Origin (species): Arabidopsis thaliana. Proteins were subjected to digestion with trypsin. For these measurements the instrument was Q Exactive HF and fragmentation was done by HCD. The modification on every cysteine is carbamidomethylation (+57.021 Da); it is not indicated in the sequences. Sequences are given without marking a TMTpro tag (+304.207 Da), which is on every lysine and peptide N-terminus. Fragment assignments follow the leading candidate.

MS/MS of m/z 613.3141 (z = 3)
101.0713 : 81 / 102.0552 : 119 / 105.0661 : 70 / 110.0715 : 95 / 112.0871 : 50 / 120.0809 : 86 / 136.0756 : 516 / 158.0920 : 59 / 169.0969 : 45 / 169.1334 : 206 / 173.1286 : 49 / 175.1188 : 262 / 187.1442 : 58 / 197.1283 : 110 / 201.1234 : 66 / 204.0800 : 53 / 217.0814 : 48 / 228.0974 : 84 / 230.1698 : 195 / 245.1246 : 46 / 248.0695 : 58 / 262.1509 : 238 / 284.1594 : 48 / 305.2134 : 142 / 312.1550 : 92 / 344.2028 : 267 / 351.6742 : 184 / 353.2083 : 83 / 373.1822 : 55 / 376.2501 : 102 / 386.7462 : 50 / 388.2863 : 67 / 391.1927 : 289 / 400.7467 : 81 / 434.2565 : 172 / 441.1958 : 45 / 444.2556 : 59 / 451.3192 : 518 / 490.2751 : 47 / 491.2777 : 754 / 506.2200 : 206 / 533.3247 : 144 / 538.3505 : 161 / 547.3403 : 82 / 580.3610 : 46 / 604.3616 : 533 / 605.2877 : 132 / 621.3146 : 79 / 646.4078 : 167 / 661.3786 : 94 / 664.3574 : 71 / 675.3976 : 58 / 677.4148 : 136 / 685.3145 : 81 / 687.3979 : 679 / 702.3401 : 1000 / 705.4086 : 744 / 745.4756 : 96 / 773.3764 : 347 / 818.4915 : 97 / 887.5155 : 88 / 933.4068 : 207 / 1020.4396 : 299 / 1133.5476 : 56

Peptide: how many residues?
It has 14 residues.

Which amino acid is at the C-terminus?
Arginine (R)

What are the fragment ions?
102.0552 immonium E | 112.0871 immonium R-17 | 158.0920 y1-17 | 169.0969 int(AP) | 169.1334 int(PV-28) | 173.1286 int(LS-28) | 175.1188 y1 | 197.1283 int(PV) | 201.1234 int(LS) | 217.0814 int(ES) | 245.1246 y2-17 | 248.0695 int(SC) | 262.1509 y2 | 305.2134 intact tag | 312.1550 int(PVD) | 351.6742 y6(2+) | 373.1822 y3-18 | 376.2501 b1 | 391.1927 y3 | 441.1958 int(PVDE) | 491.2777 b2 | 506.2200 y4 | 604.3616 b3 | 605.2877 y5 | 677.4148 a4 | 685.3145 y6-17 | 687.3979 b4-18 | 702.3401 y6 | 705.4086 b4 | 773.3764 y7 | 818.4915 b5 | 887.5155 b6-18 | 933.4068 y8 | 1020.4396 y9

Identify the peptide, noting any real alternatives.
* ADITLSCAPVDESR 0.99

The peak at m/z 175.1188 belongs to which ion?
The peak at m/z 175.1188 comes from y1, that is, the last residue (R), charge 1+.

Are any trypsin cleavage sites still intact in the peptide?
None present.

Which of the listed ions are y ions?
y1, y2, y3, y4, y5, y6, y7, y8 and y9.